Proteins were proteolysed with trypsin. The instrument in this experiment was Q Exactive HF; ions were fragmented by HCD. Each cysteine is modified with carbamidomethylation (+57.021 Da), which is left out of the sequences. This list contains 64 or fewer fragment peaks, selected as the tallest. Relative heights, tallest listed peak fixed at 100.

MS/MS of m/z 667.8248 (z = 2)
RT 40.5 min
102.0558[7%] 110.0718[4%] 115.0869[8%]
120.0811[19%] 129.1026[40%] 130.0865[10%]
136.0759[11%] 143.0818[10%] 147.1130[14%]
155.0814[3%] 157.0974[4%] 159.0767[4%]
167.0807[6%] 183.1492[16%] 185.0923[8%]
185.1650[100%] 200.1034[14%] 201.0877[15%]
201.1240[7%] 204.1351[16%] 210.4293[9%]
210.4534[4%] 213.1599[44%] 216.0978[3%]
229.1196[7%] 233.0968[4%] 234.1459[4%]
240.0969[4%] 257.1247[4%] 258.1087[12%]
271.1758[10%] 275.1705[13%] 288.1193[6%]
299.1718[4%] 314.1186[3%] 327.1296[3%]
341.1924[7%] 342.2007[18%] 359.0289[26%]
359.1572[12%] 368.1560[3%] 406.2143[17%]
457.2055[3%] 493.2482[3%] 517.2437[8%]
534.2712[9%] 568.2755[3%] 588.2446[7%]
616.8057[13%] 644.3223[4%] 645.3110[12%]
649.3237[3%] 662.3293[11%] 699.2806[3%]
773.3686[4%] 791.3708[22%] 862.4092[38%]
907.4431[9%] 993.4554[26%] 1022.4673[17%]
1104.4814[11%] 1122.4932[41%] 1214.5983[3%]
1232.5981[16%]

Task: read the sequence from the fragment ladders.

The precursor m/z of 667.8248 at charge 2+ translates to a neutral mass of 1333.635 Da.

The y-ion series, read from the C-terminus, with a start of 19.018 (water plus a proton):
y1 147.1130: +128.0952 = K
y2 204.1351: +57.0221 = G
y3 275.1705: +71.0354 = A
y4 406.2143: +131.0438 = M
y5 534.2712: +128.0569 = Q
y6 662.3293: +128.0581 = Q
y7 791.3708: +129.0415 = E
y8 862.4092: +71.0384 = A
y9 993.4554: +131.0462 = M
y10 1122.4932: +129.0378 = E
Last y ion to MH+: 212.15 = a gap that may be L/I + V (this step gives no order)

b ions in order from the N-terminus, measured from a proton (1.007):
b2 213.1599: +212.1526 = a gap that may be L/I + V (this step gives no order)
b3 342.2007: +129.0408 = E

What the steps support is (212.1526 Da)EMAEQQMAGK; they leave the rest open.

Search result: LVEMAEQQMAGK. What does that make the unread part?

The gap of 212.1526 is LV, calculated 212.152.
The peptide's calculated mass is 1333.637 Da.

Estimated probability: 99%
Matched peaks: y1 at 147.1130 | y2 at 204.1351 | y3 at 275.1705 | y4 at 406.2143 | y5 at 534.2712 | y6 at 662.3293 | y7 at 791.3708 | y8 at 862.4092 | y9 at 993.4554 | y10 at 1122.4932 | b2 at 213.1599 | b3 at 342.2007 | y1-H2O at 129.1026 | y1-NH3 at 130.0865 | y5-NH3 at 517.2437 | y7-H2O at 773.3686 | y10-H2O at 1104.4814 | a2 at 185.1650 | int AE at 201.0877 | int VE-CO at 201.1240 | int VE at 229.1196 | int EQ-H2O at 240.0969 | int QQ at 257.1247 | int EQ at 258.1087 | int AEQQ at 457.2055 | E immonium at 102.0558